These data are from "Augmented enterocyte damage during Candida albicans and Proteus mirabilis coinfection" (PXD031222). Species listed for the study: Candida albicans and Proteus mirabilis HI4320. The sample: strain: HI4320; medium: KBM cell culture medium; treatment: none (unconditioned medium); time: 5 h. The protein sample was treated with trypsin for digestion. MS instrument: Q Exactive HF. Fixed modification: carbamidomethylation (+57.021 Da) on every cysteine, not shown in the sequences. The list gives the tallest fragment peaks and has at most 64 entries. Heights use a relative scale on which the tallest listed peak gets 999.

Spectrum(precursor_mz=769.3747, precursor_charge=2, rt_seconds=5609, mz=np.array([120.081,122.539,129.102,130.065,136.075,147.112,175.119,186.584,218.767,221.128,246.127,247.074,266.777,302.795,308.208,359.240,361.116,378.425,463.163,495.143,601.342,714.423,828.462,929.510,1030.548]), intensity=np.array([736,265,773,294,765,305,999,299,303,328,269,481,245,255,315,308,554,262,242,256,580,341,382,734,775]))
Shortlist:
  MDNFTTNLNQLAR, probability 0.99
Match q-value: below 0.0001; Protein match: ATP-dependent Clp protease ATP-binding subunit (clpA, B4EV83); Protein positions: 173-185; Organism: Proteus mirabilis; Residues the ladder does not order: M1-D2, N9-Q10, L11-A12
Peak assignments: 120.081 imm(F); 175.119 y1; 247.074 b2; 359.240 y3; 361.116 b3; 601.342 y5; 714.423 y6; 828.462 y7; 929.510 y8; 1030.548 y9